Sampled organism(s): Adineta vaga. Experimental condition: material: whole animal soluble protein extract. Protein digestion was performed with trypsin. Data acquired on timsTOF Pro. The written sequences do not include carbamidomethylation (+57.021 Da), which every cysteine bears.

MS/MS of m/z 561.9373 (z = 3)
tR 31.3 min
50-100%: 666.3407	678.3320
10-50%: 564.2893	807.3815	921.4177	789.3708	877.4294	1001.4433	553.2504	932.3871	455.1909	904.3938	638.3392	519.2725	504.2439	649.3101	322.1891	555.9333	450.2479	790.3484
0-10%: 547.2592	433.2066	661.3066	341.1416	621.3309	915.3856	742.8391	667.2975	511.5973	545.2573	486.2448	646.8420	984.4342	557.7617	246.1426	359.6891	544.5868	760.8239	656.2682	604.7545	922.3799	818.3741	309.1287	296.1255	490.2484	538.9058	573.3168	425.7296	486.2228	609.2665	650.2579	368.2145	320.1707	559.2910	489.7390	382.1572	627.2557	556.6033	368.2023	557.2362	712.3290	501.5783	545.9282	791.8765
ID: LPHGNFPNQNDQFR, probability 0.85
PTMs: none | Chemical formula: C74H106N24O22 | Mass error: -0.8 ppm | Matched intensity: 43% | Bonds covered: 6 of 13 | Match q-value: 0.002 | Order not shown by the fragments: L1-N5, Q9-D11, F13-R14
Annotated peaks: {"322.1891": "y2", "450.2479": "y3", "519.2725": "b5", "547.2592": "y4-H2O", "555.9333": "precursor-H2O+++", "609.2665": "b11-NH3++", "649.3101": "b6-NH3", "661.3066": "y5-H2O", "666.3407": "b6", "789.3708": "y6-H2O", "790.3484": "y6-NH3", "807.3815": "y6", "877.4294": "b8", "904.3938": "y7-NH3", "921.4177": "y7", "1001.4433": "y8-NH3"}